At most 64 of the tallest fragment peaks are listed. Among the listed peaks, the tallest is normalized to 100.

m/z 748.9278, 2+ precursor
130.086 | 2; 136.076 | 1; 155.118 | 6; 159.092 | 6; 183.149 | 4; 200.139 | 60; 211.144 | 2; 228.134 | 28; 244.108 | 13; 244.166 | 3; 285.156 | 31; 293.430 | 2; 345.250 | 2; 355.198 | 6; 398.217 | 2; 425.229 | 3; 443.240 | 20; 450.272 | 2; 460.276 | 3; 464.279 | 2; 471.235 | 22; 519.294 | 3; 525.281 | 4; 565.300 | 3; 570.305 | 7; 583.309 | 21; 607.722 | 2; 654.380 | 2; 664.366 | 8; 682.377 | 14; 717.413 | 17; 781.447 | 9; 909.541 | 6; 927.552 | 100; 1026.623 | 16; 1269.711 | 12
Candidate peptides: {"[Carbamidomethyl]-GIGWVPIGSLDVVK": "70%"}
Annotation: 130.086 y(1)-NH3, 159.092 immonium W, 183.149 int. PI-CO, 200.139 a(2), 211.144 int. PI, 228.134 b(2), 244.108 int. GW, 285.156 b(3), 345.250 y(3), 355.198 int. PIGS, 443.240 a(4), 460.276 y(4), 464.279 y(9)²⁺, 471.235 b(4), 570.305 b(5), 583.309 int. PIGSLD, 717.413 y(7), 909.541 y(9)-H2O, 927.552 y(9), 1026.623 y(10), 1269.711 y(12)

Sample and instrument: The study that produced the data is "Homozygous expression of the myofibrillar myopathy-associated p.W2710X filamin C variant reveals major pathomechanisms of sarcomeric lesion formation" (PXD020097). This one is from Mus musculus. Recorded for this sample: material: soleus muscle fiber sarcoplasm, laser-microdissected; extract: tryptic digest. Proteins were digested with trypsin. Acquired on Q Exactive.